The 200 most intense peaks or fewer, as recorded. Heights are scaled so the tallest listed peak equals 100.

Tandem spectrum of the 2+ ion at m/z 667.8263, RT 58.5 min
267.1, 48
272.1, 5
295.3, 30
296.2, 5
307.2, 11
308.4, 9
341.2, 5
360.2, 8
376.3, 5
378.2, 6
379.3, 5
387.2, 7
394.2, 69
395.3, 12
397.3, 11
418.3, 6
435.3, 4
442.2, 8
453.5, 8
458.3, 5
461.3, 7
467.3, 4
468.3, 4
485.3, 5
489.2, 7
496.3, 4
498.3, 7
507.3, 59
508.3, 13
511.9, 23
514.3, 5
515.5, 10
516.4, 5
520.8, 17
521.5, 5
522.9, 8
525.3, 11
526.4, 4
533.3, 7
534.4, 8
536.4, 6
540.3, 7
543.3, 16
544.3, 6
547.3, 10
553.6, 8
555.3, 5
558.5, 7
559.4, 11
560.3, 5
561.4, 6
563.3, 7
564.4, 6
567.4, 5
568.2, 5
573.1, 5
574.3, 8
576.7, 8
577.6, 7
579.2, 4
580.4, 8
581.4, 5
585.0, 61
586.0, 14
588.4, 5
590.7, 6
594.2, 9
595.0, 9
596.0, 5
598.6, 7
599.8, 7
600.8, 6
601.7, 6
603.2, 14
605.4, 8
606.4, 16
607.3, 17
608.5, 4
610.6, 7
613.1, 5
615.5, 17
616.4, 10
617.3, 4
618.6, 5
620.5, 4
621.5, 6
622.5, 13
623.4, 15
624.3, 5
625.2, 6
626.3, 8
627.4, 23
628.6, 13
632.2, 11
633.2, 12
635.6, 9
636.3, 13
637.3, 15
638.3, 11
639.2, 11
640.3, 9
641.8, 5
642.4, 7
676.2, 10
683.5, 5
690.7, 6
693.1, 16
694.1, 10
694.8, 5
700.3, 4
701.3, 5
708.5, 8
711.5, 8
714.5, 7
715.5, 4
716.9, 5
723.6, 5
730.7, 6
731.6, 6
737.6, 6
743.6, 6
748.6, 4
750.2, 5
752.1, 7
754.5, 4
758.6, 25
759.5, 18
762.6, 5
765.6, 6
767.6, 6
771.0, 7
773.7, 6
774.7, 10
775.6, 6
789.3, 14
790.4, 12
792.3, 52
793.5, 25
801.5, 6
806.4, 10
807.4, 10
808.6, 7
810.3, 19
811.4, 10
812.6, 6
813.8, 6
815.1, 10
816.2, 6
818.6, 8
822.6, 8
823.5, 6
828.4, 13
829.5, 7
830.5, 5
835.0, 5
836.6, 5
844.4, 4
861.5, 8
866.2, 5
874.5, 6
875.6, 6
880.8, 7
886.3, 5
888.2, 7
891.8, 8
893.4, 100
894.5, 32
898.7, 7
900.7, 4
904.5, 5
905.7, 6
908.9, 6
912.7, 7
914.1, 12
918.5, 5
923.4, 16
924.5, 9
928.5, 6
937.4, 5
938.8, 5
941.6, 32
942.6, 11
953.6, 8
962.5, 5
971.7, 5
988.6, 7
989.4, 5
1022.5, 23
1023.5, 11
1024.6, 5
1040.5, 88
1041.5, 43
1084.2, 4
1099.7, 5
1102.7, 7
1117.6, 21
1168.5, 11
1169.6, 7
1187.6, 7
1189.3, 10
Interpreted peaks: {"307.2": "y2+", "394.2": "y3+", "507.3": "y4+", "606.4": "y5+", "792.3": "y7+", "893.4": "y8+", "1040.5": "y9+", "520.8": "y9++", "1187.6": "y10+", "295.3": "b2+", "442.2": "b3+", "543.3": "b4+", "828.4": "b7+", "941.6": "b8+", "1022.5": "y9-H2O+", "525.3": "b4-H2O+", "810.3": "b7-H2O+", "923.4": "b8-H2O+", "267.1": "a2+", "395.3": "y3+ isotope", "508.3": "y4+ isotope", "526.4": "b4-H2O+ isotope", "544.3": "b4+ isotope", "793.5": "y7+ isotope", "811.4": "b7-H2O+ isotope", "829.5": "b7+ isotope", "894.5": "y8+ isotope", "924.5": "b8-H2O+ isotope", "942.6": "b8+ isotope", "1023.5": "y9-H2O+ isotope", "1041.5": "y9+ isotope"}
Peptide matches:
  FFFTEGVISC(+57.02)K 0.99
Modified residues: carbamidomethylation on C10; Error: +0.3 ppm; Bond coverage: 8 of 10; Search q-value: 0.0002; Observed mass: 1333.638 Da; Residues whose order the peaks leave open: E5-G6, C10-K11

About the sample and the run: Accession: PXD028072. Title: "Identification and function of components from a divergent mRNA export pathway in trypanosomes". The sample was prepared from Trypanosoma cruzi Dm28c. Recorded for this sample: strain: Dm28c; genotype: wild type. The sample was digested using trypsin. The measurements were made on LTQ Orbitrap XL ETD. Fragment tolerance: 0.5 m/z.